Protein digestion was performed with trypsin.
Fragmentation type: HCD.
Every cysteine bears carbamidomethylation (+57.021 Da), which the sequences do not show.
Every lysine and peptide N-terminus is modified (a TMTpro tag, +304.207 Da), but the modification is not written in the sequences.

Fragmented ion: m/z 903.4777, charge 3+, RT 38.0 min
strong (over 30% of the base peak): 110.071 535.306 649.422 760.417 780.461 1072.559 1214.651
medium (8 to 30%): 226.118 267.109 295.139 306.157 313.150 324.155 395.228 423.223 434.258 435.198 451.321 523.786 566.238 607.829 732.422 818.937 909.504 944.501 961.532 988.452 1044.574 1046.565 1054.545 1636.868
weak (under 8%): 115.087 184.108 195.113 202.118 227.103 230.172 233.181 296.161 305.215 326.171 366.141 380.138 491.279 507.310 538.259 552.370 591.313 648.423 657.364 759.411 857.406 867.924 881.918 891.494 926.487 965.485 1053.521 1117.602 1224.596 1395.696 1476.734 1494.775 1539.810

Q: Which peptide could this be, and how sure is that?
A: ETPQPSQPPEVPAHEMPTK
Probability: 99%

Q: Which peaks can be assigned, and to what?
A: immonium H at 110.071 | int PP at 195.113 | int PQ at 226.118 | int PE at 227.103 | int HE at 267.109 | int QPS-H2O at 295.139 | cleaved tag at 305.215 | int PAH at 306.157 | int QPS at 313.150 | int PPE at 324.155 | int PEV at 326.171 | int PPEV at 423.223 | b1 at 434.258 | int PAHE at 435.198 | y1 at 451.321 | a2 at 507.310 | y6(2+) at 523.786 | b2 at 535.306 | int PQPSQ at 538.259 | y2 at 552.370 | int PAHEM at 566.238 | int PPEVPA at 591.313 | y8(2+) at 607.829 | y3 at 649.422 | y9(2+) at 657.364 | a4 at 732.422 | b4 at 760.417 | y4 at 780.461 | y12(2+) at 818.937 | y5-H2O at 891.494 | y5 at 909.504 | y14(2+) at 926.487 | b6 at 944.501 | y6 at 1046.565 | b7-H2O at 1054.545 | b7 at 1072.559 | y7 at 1117.602 | y8 at 1214.651 | b10 at 1395.696 | b11 at 1494.775 | y11 at 1539.810 | y12 at 1636.868

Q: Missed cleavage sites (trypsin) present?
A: None.

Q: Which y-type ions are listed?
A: y1, y2, y3, y4, y5, y6, y7, y8, y9, y11, y12 and y14.

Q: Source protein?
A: Centrosomal protein of 170 kDa protein B (CEP170B, Q9Y4F5), residues 232 to 250.

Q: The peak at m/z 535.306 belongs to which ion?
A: The peak at m/z 535.306 comes from b2, that is, the first 2 residues (ET), charge 1+.